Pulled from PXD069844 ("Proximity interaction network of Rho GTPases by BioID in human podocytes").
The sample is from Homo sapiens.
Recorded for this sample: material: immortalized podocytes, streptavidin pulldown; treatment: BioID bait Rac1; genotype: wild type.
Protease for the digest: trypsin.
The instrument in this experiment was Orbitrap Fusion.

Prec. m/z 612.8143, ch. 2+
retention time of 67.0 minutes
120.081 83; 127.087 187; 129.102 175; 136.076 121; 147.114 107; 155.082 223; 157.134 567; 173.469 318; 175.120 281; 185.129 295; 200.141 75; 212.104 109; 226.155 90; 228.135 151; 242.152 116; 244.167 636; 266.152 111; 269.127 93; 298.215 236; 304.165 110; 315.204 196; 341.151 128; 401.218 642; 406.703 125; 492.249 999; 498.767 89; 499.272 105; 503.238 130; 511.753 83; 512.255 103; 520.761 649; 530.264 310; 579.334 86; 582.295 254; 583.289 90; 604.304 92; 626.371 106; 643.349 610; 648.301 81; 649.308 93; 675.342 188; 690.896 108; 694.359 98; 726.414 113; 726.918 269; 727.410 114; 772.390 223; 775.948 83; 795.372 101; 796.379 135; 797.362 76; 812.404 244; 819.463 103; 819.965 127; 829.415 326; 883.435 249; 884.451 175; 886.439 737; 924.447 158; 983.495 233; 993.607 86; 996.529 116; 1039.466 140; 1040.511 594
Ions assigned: 492.249 y9++ | 886.439 y8 | 520.761 y10++ | 401.218 y3 | 643.349 y5 | 1040.511 y10 | 157.134 a2 | 829.415 y7 | 530.264 y4 | 185.129 b2 | 175.120 y1 | 582.295 b7 | 983.495 y9 | 772.390 y6 | 155.082 internal-GP | 127.087 internal-GP-CO | 341.151 internal-PGGE | 406.703 y7-NH3++ | 242.152 b3 | 304.165 y2 | 212.104 internal-GPG | 512.255 y4-H2O | 269.127 internal-GPGG | 604.304 parent-NH3++ | 511.753 y10-H2O++
Rank 1: ALGPGGELEPER
Certainty: 99%
Runners-up: none
Modifications: none
Calculated mass: 1223.6146 Da
Mass error: -0.5 ppm
Share of listed intensity explained: 58%
Bonds covered: 10 of 11
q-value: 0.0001
Protein match: Vacuolar ATPase assembly protein VMA12 (VMA12, Q8N511)
Location: 14-25